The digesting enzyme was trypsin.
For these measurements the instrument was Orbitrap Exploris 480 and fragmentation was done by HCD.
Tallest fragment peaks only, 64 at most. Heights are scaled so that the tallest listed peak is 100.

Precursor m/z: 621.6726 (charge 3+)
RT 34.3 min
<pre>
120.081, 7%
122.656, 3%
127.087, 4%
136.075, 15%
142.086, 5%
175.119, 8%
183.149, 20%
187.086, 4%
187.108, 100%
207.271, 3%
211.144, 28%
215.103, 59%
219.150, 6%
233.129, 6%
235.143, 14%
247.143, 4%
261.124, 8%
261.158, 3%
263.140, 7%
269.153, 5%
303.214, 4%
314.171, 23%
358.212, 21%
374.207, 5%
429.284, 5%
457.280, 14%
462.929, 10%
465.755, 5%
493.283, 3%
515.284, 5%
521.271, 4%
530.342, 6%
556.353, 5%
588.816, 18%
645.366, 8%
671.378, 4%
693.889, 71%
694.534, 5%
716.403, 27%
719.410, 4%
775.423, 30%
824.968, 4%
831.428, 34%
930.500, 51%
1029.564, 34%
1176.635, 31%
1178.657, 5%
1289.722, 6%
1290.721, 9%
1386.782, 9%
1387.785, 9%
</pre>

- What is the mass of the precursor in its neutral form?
  1861.996 Da, where the mass equals 3 times (m/z − 1.00728).

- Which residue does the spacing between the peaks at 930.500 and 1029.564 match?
  The residue mass of valine (V) is 99.068, which matches the gap of 99.064.

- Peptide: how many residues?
  Length: 16 residues.

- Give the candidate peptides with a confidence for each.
  DVVYPLFVVDGENIKR
Match confidence: 99%

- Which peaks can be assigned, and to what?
  m/z 120.08: imm. F
m/z 136.08: imm. Y
m/z 175.12: y1
m/z 183.15: internal PL-CO
m/z 187.11: a2
m/z 211.14: internal PL
m/z 215.10: b2
m/z 219.15: internal FV-CO
m/z 233.13: internal YP-CO
m/z 235.14: internal VY-CO
m/z 247.14: internal FV
m/z 261.12: internal YP
m/z 261.16: internal LF
m/z 263.14: internal VY
m/z 303.21: y2
m/z 314.17: b3
m/z 358.21: internal PLF
m/z 374.21: internal YPL
m/z 457.28: internal PLFV
m/z 465.76: y8^2
m/z 515.28: y9^2
m/z 530.34: y4
m/z 588.82: y10^2
m/z 645.37: y11^2
m/z 671.38: internal PLFVVD
m/z 693.89: y12^2
m/z 716.40: y6
m/z 775.42: y13^2
m/z 824.97: y14^2
m/z 831.43: y7
m/z 930.50: y8
m/z 1029.56: y9
m/z 1176.64: y10
m/z 1289.72: y11
m/z 1290.72: y11 M+1
m/z 1386.78: y12
m/z 1387.79: y12 M+1